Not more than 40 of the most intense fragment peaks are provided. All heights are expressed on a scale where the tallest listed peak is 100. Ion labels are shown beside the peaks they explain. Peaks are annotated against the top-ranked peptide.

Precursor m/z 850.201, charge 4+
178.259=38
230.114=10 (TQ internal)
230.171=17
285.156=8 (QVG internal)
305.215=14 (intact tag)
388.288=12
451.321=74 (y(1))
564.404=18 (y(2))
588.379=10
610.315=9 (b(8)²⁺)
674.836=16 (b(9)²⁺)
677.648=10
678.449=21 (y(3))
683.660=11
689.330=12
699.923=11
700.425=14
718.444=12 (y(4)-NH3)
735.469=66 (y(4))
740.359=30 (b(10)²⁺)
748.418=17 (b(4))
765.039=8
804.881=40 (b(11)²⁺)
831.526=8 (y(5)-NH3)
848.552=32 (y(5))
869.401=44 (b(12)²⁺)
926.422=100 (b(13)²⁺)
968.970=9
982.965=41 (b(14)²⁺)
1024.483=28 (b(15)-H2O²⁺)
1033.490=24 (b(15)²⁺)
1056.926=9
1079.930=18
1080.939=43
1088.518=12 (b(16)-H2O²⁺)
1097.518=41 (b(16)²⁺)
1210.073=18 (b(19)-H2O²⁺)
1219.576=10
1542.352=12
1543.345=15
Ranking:
- [TMTpro]-ITNDAREDEMEENLTQVGSILGNLK[TMTpro]	99%
Chemical formula: C131[13C]14H243N35[15N]4O51S | Calculated mass: 3396.7692 Da | Share of listed intensity explained: 73% | Backbone bonds with an ion: 15 of 24 | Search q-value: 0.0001 | Order taken from the database: I1-D4, A5-D8, V17-I20

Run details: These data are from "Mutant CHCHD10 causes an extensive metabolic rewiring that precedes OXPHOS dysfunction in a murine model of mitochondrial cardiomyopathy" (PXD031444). This one is from Mus musculus. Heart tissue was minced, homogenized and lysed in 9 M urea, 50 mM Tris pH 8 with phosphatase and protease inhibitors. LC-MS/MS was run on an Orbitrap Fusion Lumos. Recorded for this sample: material: heart. Proteolysis: trypsin. Instrument: Orbitrap Fusion Lumos, HCD.